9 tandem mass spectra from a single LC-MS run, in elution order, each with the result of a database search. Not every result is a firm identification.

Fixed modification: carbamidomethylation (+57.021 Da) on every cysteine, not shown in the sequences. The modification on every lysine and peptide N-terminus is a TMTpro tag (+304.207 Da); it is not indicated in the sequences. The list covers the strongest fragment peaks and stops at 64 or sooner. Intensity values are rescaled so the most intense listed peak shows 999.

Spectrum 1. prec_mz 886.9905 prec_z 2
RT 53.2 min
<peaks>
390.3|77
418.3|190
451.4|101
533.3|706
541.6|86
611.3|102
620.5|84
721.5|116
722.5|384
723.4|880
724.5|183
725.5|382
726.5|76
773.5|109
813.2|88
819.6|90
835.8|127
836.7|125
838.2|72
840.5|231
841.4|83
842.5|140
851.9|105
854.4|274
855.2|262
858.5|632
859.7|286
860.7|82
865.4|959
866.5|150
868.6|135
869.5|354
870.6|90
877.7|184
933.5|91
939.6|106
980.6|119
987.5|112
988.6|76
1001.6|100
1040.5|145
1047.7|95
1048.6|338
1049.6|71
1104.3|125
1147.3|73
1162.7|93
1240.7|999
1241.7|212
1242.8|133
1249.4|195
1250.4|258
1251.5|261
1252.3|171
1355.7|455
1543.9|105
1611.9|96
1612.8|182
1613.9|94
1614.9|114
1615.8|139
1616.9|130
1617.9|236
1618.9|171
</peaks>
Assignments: 451.4 is y1 | 611.3 is y2 | 725.5 is y3 | 840.5 is y4 | 939.6 is y5 | 1040.5 is y6 | 1240.7 is y8 | 1355.7 is y9 | 418.3 is b1 | 533.3 is b2 | 620.5 is b3 | 933.5 is b6 | 1048.6 is b7 | 1162.7 is b8 | 390.3 is a1 | 726.5 is y3 iso1 | 841.4 is y4 iso1 | 1049.6 is b7 iso1 | 1241.7 is y8 iso1
Likeliest peptide: IN(deam)SITVDNCK
Reliability: 99%
Molecular formula: C63[13C]14H131N15[15N]4O25S
Explained intensity: 34%
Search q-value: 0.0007
Protein's organism: Homo sapiens
Measured neutral mass: 1771.966 Da

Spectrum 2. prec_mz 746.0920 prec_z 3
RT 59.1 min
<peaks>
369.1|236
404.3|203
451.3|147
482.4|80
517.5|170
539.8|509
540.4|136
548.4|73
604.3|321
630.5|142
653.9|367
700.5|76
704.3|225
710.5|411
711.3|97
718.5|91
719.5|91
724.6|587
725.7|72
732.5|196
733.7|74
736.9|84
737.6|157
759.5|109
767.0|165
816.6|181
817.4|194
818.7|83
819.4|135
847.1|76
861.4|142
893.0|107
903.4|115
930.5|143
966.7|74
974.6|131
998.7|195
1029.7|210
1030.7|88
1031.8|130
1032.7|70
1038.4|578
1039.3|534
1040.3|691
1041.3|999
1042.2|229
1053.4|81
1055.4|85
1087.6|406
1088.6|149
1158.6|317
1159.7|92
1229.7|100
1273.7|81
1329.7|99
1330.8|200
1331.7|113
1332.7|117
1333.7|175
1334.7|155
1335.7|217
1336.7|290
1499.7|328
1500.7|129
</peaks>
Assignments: 704.3 is y5 | 817.4 is y6 | 930.5 is y7 | 1029.7 is y8 | 1158.6 is y9 | 1273.7 is y10 | 1499.7 is y12 | 737.6 is b1 | 482.4 is b3^2+ | 539.8 is b4^2+ | 604.3 is b5^2+ | 653.9 is b6^2+ | 710.5 is b7^2+ | 767.0 is b8^2+ | 847.1 is b9^2+ | 903.4 is b10^2+ | 1031.8 is b12^2+ | 816.6 is b2-H2O | 1030.7 is y8 iso1 | 1159.7 is y9 iso1 | 1500.7 is y12 iso1
Likeliest peptide: KPEDEVLICIQQR
Reliability: 99%
Molecular formula: C85[13C]14H168N22[15N]4O29S
Explained intensity: 33%
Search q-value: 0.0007
Protein's organism: Homo sapiens
Measured neutral mass: 2235.254 Da

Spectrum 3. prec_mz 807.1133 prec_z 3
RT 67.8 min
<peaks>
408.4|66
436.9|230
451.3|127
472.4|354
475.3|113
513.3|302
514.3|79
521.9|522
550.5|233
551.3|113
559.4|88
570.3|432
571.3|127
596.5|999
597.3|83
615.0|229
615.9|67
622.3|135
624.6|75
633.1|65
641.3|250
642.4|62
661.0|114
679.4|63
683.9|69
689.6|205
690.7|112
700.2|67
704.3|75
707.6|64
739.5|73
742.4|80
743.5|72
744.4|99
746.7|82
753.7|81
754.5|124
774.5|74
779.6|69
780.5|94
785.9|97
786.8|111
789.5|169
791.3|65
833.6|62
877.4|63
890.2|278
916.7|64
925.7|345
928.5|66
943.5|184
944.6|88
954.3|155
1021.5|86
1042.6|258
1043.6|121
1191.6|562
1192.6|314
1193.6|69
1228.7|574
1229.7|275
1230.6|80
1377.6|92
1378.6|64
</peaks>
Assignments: 513.3 is y5 | 570.3 is y6 | 641.3 is y7 | 754.5 is y8 | 1021.5 is y11 | 1191.6 is y13 | 596.5 is y13^2+ | 661.0 is y14^2+ | 1377.6 is y15 | 689.6 is y15^2+ | 774.5 is y17^2+ | 475.3 is b2 | 744.4 is b5 | 436.9 is b7^2+ | 943.5 is b8 | 472.4 is b8^2+ | 1042.6 is b9 | 521.9 is b9^2+ | 550.5 is b10^2+ | 1228.7 is b11 | 615.0 is b11^2+ | 833.6 is b16^2+ | 890.2 is b17^2+ | 925.7 is b18^2+ | 954.3 is b19^2+ | 514.3 is y5 iso1 | 571.3 is y6 iso1 | 642.4 is y7 iso1 | 944.6 is b8 iso1 | 1043.6 is b9 iso1 | 1192.6 is y13 iso1 | 1229.7 is b11 iso1 | 1378.6 is y15 iso1
Likeliest peptide: GLP(ox)GVAGAVGEP(ox)GPLGIAGPP(ox)GAR
Reliability: 70%
Measured neutral mass: 2418.318 Da

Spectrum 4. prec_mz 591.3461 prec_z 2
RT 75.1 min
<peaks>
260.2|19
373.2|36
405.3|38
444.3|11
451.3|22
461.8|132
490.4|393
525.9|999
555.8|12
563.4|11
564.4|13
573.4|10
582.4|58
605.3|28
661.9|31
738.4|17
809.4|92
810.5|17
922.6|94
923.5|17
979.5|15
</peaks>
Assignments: 260.2 is y3 | 373.2 is y4 | 738.4 is b4 | 809.4 is b5 | 922.6 is b6 | 979.5 is b7 | 582.4 is p-H2O^2+ | 810.5 is b5 iso1 | 923.5 is b6 iso1
Likeliest peptide: FQSAAIGAL
Reliability: 90%
Molecular formula: C48[13C]7H89N11[15N]2O15
Explained intensity: 18%
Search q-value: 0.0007
Measured neutral mass: 1180.678 Da

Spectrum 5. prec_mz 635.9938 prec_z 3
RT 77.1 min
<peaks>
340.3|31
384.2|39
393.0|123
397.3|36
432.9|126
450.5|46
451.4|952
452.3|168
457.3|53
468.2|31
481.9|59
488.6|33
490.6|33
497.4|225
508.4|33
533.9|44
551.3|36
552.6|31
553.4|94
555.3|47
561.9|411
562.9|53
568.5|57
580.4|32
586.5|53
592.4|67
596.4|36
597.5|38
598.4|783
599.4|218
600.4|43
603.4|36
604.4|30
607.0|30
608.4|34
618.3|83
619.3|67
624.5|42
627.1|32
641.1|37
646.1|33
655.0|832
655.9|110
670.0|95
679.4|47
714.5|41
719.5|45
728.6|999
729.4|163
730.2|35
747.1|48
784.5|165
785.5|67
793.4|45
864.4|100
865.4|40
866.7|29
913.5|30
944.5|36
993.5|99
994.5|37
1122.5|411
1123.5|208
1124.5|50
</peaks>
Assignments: 451.4 is y1 | 598.4 is y2 | 784.5 is y3 | 393.0 is y3^2+ | 913.5 is y4 | 551.3 is b2 | 679.4 is b3 | 793.4 is b4 | 864.4 is b5 | 432.9 is b5^2+ | 993.5 is b6 | 497.4 is b6^2+ | 1122.5 is b7 | 561.9 is b7^2+ | 655.0 is b8^2+ | 728.6 is b9^2+ | 580.4 is y2-H2O | 452.3 is y1 iso1 | 599.4 is y2 iso1 | 785.5 is y3 iso1 | 865.4 is b5 iso1 | 994.5 is b6 iso1 | 1123.5 is b7 iso1
Likeliest peptide: N(deam)MQNAEEWFK
Reliability: 90%
Molecular formula: C73[13C]14H130N16[15N]4O25S
Explained intensity: 75%
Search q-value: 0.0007
Protein's organism: Homo sapiens
Measured neutral mass: 1904.960 Da

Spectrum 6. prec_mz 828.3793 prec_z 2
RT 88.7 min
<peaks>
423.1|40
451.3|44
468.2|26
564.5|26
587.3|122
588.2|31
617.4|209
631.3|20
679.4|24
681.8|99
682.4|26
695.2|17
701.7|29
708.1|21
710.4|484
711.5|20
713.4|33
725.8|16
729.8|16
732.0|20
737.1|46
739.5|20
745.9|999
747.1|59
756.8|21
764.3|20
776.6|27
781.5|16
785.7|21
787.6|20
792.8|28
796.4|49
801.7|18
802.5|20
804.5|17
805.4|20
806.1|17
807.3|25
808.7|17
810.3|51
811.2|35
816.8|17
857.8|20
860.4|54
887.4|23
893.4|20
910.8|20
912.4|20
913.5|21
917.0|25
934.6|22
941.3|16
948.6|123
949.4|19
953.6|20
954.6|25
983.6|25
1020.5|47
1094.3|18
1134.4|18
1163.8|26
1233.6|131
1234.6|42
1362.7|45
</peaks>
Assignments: 423.1 is y4 | 796.4 is y7 | 468.2 is b1 | 713.4 is b4 | 860.4 is b5 | 1020.5 is b6 | 1233.6 is b8 | 1362.7 is b9 | 1234.6 is b8 iso1
Likeliest peptide: YGGMFCNVEGAF
Reliability: 90%
Molecular formula: C68[13C]7H107N15[15N]2O21S2
Explained intensity: 13%
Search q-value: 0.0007
Protein's organism: Homo sapiens
Measured neutral mass: 1654.744 Da

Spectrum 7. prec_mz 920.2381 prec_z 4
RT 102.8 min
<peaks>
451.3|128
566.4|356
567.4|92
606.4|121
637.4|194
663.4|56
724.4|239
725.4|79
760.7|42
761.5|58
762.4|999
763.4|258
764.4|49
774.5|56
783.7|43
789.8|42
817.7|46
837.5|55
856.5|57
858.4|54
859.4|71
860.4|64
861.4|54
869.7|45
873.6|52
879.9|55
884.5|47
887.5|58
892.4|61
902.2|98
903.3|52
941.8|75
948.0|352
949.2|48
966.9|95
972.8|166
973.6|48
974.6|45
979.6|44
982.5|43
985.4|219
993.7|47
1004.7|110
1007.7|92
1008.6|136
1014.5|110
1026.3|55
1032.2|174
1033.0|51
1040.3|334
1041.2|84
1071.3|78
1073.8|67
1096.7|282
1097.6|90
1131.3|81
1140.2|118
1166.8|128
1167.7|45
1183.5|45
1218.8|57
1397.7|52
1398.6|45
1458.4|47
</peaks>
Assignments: 451.3 is y1 | 566.4 is y2 | 637.4 is y3 | 724.4 is y4 | 837.5 is y5 | 1218.8 is y19^2+ | 1458.4 is y23^2+ | 663.4 is b4 | 762.4 is b5 | 859.4 is b6 | 972.8 is b15^2+ | 1014.5 is b16-H2O^2+ | 567.4 is y2 iso1 | 725.4 is y4 iso1 | 763.4 is b5 iso1
Likeliest peptide: SEAAVPPWVDTNDEETIQQQILALSADK selected as M+1
Reliability: 90%
Molecular formula: C149[13C]14H260N36[15N]4O55
Explained intensity: 41%
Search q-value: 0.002
Protein's organism: Homo sapiens
Measured neutral mass: 3676.923 Da (M+1 peak)

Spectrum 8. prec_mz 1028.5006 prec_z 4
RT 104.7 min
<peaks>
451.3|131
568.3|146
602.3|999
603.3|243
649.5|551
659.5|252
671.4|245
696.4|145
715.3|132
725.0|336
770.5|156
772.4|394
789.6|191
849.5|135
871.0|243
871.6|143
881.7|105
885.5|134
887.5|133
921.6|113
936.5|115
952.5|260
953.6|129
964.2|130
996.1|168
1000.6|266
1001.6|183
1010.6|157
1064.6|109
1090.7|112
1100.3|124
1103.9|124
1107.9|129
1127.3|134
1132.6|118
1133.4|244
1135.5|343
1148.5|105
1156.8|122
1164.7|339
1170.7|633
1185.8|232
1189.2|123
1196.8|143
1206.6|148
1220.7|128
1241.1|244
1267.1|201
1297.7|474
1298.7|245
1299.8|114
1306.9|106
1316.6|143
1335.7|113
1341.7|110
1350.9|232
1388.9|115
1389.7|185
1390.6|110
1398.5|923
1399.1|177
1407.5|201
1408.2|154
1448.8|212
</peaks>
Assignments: 602.3 is y5 | 715.3 is y6 | 772.4 is y7 | 885.5 is y8 | 1000.6 is y9 | 1297.7 is y12 | 649.5 is y12^2+ | 921.6 is y17^2+ | 1267.1 is y22^2+ | 849.5 is b4 | 936.5 is b5 | 1064.6 is b6 | 1335.7 is b9 | 1448.8 is b10 | 725.0 is b10^2+ | 1350.9 is b20^2+ | 1407.5 is b21^2+ | 1241.1 is b18-H2O^2+ | 1341.7 is b20-H2O^2+ | 1398.5 is b21-H2O^2+ | 871.0 is y16^2+ or b12^2+ | 1135.5 is b16^2+ or b7 | 1185.8 is y21^2+ or b17^2+ | 603.3 is y5 iso1 | 1001.6 is y9 iso1 | 1298.7 is y12 iso1
Likeliest peptide: QTWESQASLIEYYSDYTENSIPTVDLGIPNTDR selected as M+1
Reliability: 98%
Molecular formula: C175[13C]7H274N42[15N]2O64
Explained intensity: 54%
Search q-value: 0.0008
Protein's organism: Homo sapiens
Measured neutral mass: 4109.973 Da (M+1 peak)

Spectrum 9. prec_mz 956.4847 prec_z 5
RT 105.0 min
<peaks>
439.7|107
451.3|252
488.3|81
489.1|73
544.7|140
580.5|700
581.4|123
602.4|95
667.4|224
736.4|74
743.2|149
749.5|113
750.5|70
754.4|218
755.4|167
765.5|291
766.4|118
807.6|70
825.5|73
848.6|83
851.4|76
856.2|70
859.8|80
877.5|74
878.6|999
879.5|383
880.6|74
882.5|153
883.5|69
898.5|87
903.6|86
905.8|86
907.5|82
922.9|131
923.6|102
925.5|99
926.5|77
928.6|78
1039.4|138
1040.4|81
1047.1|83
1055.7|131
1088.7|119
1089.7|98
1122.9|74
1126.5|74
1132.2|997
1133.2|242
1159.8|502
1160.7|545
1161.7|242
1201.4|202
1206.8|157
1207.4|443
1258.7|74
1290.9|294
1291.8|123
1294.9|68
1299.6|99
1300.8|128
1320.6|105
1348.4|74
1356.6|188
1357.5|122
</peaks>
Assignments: 451.3 is y1 | 580.5 is y2 | 667.4 is y3 | 754.4 is y4 | 825.5 is y5 | 882.5 is y6 | 1126.5 is y8 | 1132.2 is y19^2+ | 1160.7 is y20^2+ | 1290.9 is y22^2+ | 602.4 is b3 | 765.5 is b4 | 878.6 is b5 | 1088.7 is b7 | 1159.8 is b8 | 736.4 is y4-H2O | 581.4 is y2 iso1 | 766.4 is b4 iso1 | 879.5 is b5 iso1 | 883.5 is y6 iso1 | 1089.7 is b7 iso1
Likeliest peptide: ALLYLPIAPEVEDPEENPYGPPPDAVQTSLMDEGASSEK selected as M+1
Reliability: 85%
Molecular formula: C200[13C]14H332N44[15N]4O72S
Explained intensity: 56%
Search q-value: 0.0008
Protein's organism: Homo sapiens
Measured neutral mass: 4777.387 Da (M+1 peak)

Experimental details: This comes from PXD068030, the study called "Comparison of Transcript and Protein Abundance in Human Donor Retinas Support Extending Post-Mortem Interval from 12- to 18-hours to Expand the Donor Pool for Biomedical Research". The sample was obtained from Homo sapiens. The sample: material: retina (macular punch inferior to fovea); mixed in multiplex: post-mortem interval 12 h and 18 h, 7 donors; fraction: high pH fraction 26% acetonitrile. The proteins underwent trypsin digestion. Instrument = Orbitrap Eclipse; fragmentation = CID. Low-resolution MS/MS; allow 0.5 m/z on fragment masses.